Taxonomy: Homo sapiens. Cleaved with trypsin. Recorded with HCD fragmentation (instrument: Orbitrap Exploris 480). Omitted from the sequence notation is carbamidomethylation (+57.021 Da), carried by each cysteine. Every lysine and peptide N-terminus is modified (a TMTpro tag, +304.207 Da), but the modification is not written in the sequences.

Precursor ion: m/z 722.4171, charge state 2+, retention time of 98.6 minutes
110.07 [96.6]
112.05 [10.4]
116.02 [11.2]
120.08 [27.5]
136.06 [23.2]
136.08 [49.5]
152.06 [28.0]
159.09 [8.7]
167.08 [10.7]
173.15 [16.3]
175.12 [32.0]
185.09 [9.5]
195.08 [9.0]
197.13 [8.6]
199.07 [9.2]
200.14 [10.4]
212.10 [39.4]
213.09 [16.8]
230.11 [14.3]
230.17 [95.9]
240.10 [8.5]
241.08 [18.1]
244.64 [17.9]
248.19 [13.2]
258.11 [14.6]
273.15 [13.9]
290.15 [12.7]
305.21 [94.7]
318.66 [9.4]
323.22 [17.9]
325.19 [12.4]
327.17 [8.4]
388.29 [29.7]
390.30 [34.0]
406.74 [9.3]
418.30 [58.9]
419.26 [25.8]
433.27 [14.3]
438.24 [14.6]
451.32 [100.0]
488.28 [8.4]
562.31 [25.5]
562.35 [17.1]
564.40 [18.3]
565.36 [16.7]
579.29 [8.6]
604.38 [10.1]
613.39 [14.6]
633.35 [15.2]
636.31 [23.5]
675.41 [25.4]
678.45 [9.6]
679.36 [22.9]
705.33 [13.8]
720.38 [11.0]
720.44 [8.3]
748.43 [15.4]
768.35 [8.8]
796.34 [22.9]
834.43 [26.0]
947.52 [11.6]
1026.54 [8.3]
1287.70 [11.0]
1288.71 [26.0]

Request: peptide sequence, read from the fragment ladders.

The uncharged mass of the precursor at m/z 722.4171 (2+) is 1442.820 Da.

The y-ion series, read from the C-terminus, with a start of 19.018 (water plus a proton):
y1 451.32: +432.30 = K(+304.21)
y2 565.36: +114.04 = N
y? 1026.54: +461.18 = residues left unassigned
What remains between the final y ion and the whole peptide (MH+)? 417.29 = L/I with the terminal +304.21

With a proton (1.007) as the starting point, the b ladder from the N-terminus reads:
b1 418.30: +417.29 = L/I with the terminal +304.21
b3 562.35: +144.05 = a gap consistent with G + S
b4 748.43: +186.08 = W
The whole peptide (MH+ - H2O) lies 677.39 above the last b ion, matching residues left unassigned

Joining the ladders at b 748.43 and y 565.36: 131.04 = M

Together the steps give L<gap 144.05>WMNK, with each open stretch written as its mass. Leu and Ile weigh the same, so both are written L.

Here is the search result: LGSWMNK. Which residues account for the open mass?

144.05 = GS (calculated 144.053)
Calculated mass 1442.820 Da; observed 1442.820 Da.

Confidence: 98%
Fragment matches: 159.09 = imm W, 305.21 = cleaved tag, 390.30 = a1, 418.30 = b1, 451.32 = y1, 562.35 = b3, 565.36 = y2, 720.44 = a4, 748.43 = b4, 1026.54 = y6